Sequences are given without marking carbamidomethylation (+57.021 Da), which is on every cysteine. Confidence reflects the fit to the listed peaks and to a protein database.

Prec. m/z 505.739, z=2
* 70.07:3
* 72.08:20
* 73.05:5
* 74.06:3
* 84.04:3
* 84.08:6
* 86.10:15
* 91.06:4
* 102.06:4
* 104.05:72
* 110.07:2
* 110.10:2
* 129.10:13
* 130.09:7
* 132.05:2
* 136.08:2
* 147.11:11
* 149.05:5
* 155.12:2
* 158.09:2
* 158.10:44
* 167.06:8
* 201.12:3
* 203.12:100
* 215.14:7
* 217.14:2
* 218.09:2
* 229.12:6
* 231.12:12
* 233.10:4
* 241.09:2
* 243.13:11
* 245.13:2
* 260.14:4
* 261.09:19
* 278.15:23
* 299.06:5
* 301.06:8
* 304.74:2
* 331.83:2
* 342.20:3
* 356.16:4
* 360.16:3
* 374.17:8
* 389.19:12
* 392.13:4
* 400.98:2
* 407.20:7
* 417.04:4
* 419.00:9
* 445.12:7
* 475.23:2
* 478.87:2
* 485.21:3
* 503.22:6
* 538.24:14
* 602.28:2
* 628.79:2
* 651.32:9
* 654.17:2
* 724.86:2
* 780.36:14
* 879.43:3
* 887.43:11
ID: MVEIMEMK
How sure: 0.99
Lower-ranked matches: none in contention
Modified residues: none; Chemical formula: C42H75N9O13S3; Matched intensity: 74%; Bond coverage: 7 of 7; Protein match: T-complex protein 1 subunit zeta (Cct6a, P80317); Species: Mus musculus; Observed mass: 1009.463 Da; Termini: one end was not made by the enzyme; Residues whose order the peaks leave open: none
Peak identities:
* 70.07:3 "none"
* 72.08:20 "Imm-V"
* 73.05:5 "none"
* 74.06:3 "none"
* 84.04:3 "Imm-E-H2O"
* 84.08:6 "Imm-K-NH3"
* 86.10:15 "Imm-L/I"
* 91.06:4 "none"
* 102.06:4 "Imm-E"
* 104.05:72 "Imm-M"
* 110.07:2 "none"
* 110.10:2 "none"
* 129.10:13 "y1-H2O"
* 130.09:7 "y1-NH3"
* 132.05:2 "none"
* 136.08:2 "none"
* 147.11:11 "y1"
* 149.05:5 "none"
* 155.12:2 "none"
* 158.09:2 "none"
* 158.10:44 "none"
* 167.06:8 "none"
* 201.12:3 "int. VE-CO"
* 203.12:100 "a2"
* 215.14:7 "int. EI-CO"
* 217.14:2 "int. IM-CO"
* 218.09:2 "none"
* 229.12:6 "int. VE"
* 231.12:12 "b2"
* 233.10:4 "int. ME-CO"
* 241.09:2 "none"
* 243.13:11 "int. EI"
* 245.13:2 "int. IM"
* 260.14:4 "y2-H2O"
* 261.09:19 "int. ME"
* 278.15:23 "y2"
* 299.06:5 "none"
* 301.06:8 "none"
* 304.74:2 "none"
* 331.83:2 "none"
* 342.20:3 "int. VEI"
* 356.16:4 "int. EIM-H2O"
* 360.16:3 "b3"
* 374.17:8 "int. EIM"
* 389.19:12 "y3-H2O"
* 392.13:4 "int. MEM"
* 400.98:2 "none"
* 407.20:7 "y3"
* 417.04:4 "none"
* 419.00:9 "none"
* 445.12:7 "none"
* 475.23:2 "none"
* 478.87:2 "none"
* 485.21:3 "none"
* 503.22:6 "int. EIME"
* 538.24:14 "y4"
* 602.28:2 "none"
* 628.79:2 "none"
* 651.32:9 "y5"
* 654.17:2 "none"
* 724.86:2 "none"
* 780.36:14 "y6"
* 879.43:3 "y7"
* 887.43:11 "none"

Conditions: The analysed material came from Mus musculus. Sample conditions: material: testis; genotype: wild type; extract: PDCD5 immunoprecipitate. Digest: trypsin. Spectrometer: Q Exactive Plus. Note that fragments of known charge are reported as if singly charged.